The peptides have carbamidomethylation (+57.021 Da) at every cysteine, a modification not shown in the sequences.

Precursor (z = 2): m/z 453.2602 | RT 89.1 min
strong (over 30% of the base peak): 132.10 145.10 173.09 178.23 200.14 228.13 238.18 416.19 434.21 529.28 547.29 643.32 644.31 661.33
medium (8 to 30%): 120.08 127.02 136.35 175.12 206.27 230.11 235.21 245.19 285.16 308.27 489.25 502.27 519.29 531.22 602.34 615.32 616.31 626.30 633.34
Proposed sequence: TAGFGINIL (99%)
PTMs: none
Chemical formula: C42H68N10O12
Precursor mass error: +4.4 ppm
Cleavages seen: 6 of 8
Order not shown by the fragments: T1-A2, F4-G5
Peak assignments:
132.10 → y1
245.19 → y2
173.09 → b2
230.11 → b3
434.21 → b5
547.29 → b6
661.33 → b7
416.19 → b5-18
529.28 → b6-18
643.32 → b7-18
644.31 → b7-17
145.10 → a2
519.29 → a6
200.14 → int. IN-28
228.13 → int. IN
285.16 → int. GIN
120.08 → Imm-F

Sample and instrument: Proteins were proteolysed with trypsin. MS/MS on Orbitrap Fusion Lumos, fragmentation by HCD.